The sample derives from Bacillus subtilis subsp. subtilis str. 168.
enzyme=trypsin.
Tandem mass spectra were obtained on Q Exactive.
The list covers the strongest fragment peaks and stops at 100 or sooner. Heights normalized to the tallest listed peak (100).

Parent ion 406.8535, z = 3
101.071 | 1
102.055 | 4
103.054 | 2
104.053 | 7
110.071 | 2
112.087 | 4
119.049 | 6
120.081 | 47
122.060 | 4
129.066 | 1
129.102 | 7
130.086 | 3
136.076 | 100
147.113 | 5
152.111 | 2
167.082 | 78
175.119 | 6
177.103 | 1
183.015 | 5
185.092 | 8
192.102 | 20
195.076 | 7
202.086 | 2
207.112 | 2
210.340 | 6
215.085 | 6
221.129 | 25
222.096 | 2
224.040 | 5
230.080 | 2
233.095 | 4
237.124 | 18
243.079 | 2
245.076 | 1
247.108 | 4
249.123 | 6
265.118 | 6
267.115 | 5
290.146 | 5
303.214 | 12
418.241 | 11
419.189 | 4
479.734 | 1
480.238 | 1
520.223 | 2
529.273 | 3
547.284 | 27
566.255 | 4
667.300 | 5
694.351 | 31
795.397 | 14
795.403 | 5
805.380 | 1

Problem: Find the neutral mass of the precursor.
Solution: Applying (m/z − 1.00728) × 3 yields 1217.539 Da.

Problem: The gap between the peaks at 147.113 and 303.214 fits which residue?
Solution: The gap comes to 156.101. The residue that fits is arginine (R), residue mass 156.101.

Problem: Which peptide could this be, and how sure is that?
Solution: EMYTFEDRK (prob. 0.99)

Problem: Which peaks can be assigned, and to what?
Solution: a1 102.06; M immonium 104.05; R-NH3 immonium 112.09; F immonium 120.08; y1-H2O 129.10; y1-NH3 130.09; Y immonium 136.08; y1 147.11; y2++ 152.11; TF-CO internal 221.13; a2 233.10; YT-CO internal 237.12; b2-H2O 243.08; ED internal 245.08; YT-H2O internal 247.11; TF internal 249.12; YT internal 265.12; y2 303.21; y3 418.24; y7++ 479.73; y7++ iso1 480.24; y4-H2O 529.27; y4 547.28; y5 694.35; y6 795.40

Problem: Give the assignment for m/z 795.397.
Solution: The annotation at m/z 795.397 is y6, which stands for the last 6 residues (TFEDRK), charge 1+.